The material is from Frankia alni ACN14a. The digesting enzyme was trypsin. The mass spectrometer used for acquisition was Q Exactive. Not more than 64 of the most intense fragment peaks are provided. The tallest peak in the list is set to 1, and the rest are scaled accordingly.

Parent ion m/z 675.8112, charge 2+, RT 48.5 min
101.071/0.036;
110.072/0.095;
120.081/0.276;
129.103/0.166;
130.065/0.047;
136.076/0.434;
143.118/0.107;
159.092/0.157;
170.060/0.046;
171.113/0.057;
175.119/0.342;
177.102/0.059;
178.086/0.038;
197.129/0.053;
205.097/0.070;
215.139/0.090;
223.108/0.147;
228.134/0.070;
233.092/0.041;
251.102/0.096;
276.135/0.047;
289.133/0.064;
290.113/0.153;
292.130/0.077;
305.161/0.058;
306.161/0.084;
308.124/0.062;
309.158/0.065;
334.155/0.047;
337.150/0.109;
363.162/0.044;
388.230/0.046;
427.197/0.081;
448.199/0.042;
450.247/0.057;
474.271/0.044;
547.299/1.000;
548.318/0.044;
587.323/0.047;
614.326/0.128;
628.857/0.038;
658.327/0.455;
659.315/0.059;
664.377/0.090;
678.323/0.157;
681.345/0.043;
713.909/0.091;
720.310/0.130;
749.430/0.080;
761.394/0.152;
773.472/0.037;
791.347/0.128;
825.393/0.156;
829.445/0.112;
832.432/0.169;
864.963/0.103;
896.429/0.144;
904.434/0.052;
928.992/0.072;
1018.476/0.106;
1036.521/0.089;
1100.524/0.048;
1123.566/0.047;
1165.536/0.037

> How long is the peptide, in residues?
Residues: 12.

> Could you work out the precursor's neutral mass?
1349.608 Da, obtained as 2 × (m/z − 1.00728).

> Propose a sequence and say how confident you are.
- YSGFAFGM(ox)GLER	0.99

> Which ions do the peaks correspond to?
120.081 imm. F, 136.076 imm. Y, 175.119 y1, 223.108 a2, 233.092 b2-H2O, 251.102 b2, 276.135 internal-GFA, 290.113 b3-H2O, 292.130 internal-SGF, 308.124 b3, 474.271 y4, 614.326 y6-CH4SO, 678.323 y6, 761.394 y7-CH4SO, 825.393 y7, 832.432 y8-CH4SO, 896.429 y8, 1036.521 y10-CH4SO, 1100.524 y10
Probable co-eluting peptide: WFNLAGC(cam)DNVR (2+), giving 334.155 b2, 388.230 y3, 448.199 b3, 720.310 y6, 791.347 y7, 904.434 y8, 1018.476 y9, 1165.536 y10